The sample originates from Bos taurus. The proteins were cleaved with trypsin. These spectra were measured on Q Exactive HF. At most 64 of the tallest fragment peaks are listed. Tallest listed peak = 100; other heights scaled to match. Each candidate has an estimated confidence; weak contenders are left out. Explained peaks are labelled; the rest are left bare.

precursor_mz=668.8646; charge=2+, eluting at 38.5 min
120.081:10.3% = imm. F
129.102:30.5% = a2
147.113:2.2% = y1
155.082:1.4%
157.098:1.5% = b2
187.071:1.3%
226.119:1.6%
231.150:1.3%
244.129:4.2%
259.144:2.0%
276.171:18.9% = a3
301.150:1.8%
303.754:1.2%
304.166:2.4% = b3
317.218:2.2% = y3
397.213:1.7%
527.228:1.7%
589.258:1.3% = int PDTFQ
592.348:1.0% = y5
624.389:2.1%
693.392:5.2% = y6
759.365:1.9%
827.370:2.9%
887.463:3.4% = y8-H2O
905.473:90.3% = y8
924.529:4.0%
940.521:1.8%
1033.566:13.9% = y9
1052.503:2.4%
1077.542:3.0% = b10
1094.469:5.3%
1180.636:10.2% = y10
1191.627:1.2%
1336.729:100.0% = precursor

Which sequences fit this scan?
{"GVFKPDTFQGLK": "99%"}

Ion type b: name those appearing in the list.
b2, b3 and b10.

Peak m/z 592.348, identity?
m/z: 592.348 | Ion: y5 | Description: the last 5 residues (FQGLK), charge 1+

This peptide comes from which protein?
Prolargin (PRELP, Q9GKN8), residues 209 to 220.